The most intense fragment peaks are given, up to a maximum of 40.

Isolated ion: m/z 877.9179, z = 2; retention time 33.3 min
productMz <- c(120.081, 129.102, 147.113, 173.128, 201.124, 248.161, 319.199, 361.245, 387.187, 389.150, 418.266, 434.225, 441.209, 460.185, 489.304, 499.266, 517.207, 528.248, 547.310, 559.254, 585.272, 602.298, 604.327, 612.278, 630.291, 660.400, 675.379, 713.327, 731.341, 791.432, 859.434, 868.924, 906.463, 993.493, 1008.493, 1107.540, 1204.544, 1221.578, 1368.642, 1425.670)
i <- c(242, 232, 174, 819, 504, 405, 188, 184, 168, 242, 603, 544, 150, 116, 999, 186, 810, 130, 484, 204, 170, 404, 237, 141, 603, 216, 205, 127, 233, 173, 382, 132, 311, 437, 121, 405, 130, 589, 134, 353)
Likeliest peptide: SLEGFNNSDMIIDATK
Probability correct: 99%
Modifications: none
Elemental formula: C74H119N19O28S
Theoretical neutral mass: 1753.8193 Da
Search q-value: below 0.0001
From protein: Peptidase M23 (Celly_0694, F0RBR2)
Residues: 123-138
Protein's organism: Cellulophaga lytica
Measured neutral mass: 1753.821 Da
Identified fragments:
  120.081 immonium F
  129.102 y(1)-H2O
  147.113 y(1)
  173.128 a(2)
  201.124 b(2)
  248.161 y(2)
  319.199 y(3)
  387.187 b(4)
  434.225 y(4)
  547.310 y(5)
  630.291 b(6)-H2O
  660.400 y(6)
  791.432 y(7)
  906.463 y(8)
  993.493 y(9)
  1107.540 y(10)
  1204.544 y(11)-NH3
  1221.578 y(11)
  1368.642 y(12)
  1425.670 y(13)

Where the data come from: Organisms in this study: Cellulophaga lytica and Pseudosulfitobacter pseudonitzschiae. Sample conditions: material: cells from agar colonies; medium: RMAR agar (1.2% agar). The digest was prepared with trypsin. Peptides were fragmented with HCD and the spectra were recorded on Orbitrap Exploris 480.